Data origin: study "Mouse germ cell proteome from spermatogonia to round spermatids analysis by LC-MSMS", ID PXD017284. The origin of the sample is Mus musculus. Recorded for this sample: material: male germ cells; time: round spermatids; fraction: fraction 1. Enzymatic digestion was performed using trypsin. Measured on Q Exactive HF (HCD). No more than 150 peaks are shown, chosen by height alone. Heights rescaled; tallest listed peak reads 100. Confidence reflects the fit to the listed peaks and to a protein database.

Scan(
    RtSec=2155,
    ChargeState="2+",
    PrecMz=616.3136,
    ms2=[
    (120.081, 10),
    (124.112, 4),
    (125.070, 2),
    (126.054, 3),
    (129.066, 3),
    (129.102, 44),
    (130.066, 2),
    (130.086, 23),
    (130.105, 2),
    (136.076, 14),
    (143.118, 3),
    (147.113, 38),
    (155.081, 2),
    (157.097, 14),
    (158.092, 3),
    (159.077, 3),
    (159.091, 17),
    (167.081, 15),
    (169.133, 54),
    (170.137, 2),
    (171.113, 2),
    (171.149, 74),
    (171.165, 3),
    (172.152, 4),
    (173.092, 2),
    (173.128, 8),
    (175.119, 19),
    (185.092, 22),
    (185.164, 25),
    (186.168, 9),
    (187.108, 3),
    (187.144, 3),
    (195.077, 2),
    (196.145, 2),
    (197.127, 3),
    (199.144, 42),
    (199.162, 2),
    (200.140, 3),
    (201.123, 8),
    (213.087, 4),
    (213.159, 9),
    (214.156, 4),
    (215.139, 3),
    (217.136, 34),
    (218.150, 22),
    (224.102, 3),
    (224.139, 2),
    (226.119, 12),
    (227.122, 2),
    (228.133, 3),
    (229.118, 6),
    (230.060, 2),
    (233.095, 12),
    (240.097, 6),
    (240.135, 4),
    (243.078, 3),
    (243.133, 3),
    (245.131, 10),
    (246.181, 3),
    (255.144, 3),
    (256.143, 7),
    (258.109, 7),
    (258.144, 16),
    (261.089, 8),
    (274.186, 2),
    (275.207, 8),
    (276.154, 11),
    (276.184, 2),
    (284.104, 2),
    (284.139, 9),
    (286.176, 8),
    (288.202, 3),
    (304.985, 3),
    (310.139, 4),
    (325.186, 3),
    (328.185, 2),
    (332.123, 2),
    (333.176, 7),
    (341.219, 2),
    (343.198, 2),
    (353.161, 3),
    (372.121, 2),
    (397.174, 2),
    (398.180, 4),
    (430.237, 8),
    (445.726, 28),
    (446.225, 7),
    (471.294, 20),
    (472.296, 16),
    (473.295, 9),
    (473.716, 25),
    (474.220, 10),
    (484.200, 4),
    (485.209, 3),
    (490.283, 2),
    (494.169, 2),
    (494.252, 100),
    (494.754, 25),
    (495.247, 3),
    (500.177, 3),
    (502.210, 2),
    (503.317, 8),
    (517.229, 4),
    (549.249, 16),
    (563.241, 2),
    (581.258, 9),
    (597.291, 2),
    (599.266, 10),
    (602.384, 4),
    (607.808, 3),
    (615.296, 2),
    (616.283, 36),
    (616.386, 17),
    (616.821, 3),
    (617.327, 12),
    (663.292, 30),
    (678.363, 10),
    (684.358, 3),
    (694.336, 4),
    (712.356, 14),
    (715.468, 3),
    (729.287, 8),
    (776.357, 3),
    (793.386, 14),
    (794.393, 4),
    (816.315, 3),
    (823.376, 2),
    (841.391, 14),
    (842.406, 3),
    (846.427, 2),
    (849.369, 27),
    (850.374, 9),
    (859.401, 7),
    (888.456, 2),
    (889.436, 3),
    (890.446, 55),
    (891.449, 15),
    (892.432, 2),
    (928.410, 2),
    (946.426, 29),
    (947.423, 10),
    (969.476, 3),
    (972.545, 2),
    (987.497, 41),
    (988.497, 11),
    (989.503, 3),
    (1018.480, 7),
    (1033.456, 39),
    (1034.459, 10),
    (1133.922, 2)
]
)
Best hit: LMPPDSTTIEK
Match confidence: high
Formula: C53H90N12O19S
Precursor mass error: -3.2 ppm
Bonds covered: 7 of 10
From protein: Ubiquitin carboxyl-terminal hydrolase 9X (Usp9x, P70398)
Residues: 1046-1056
Taxon: Mus musculus
Observed mass: 1230.613 Da
Fragment annotation: 147.113 y(1) +K, 276.154 y(2) +E, 490.283 y(4) +TI, 678.363 y(6) +ST, 793.386 y(7) +D, 890.446 y(8) +P, 445.726 y(8)^2, 987.497 y(9) +P, 494.252 y(9)^2, 245.131 b(2) +LM, 129.102 y(1)-18, 130.086 y(1)-17, 258.144 y(2)-18, 776.357 y(7)-17, 969.476 y(9)-18, 217.136 a(2), 607.808 precursor-17^2, 310.139 internal-PPD, 397.174 internal-PPDS, 502.210 internal-PDSTT, 599.266 internal-PPDSTT, 615.296 internal-PDSTTI, 130.105 y(1)-18 isotope, 446.225 y(8)^2 isotope, 494.754 y(9)^2 isotope, 794.393 y(7) isotope, 891.449 y(8) isotope, 988.497 y(9) isotope, 989.503 y(9) 2nd isotope
Further peaks fit a co-eluting peptide: VVSPWNSEDAK [z=2] - 199.144 b(2), 218.150 y(2), 286.176 b(3), 333.176 y(3), 549.249 y(5), 663.292 y(6), 849.369 y(7), 946.426 y(8), 1033.456 y(9)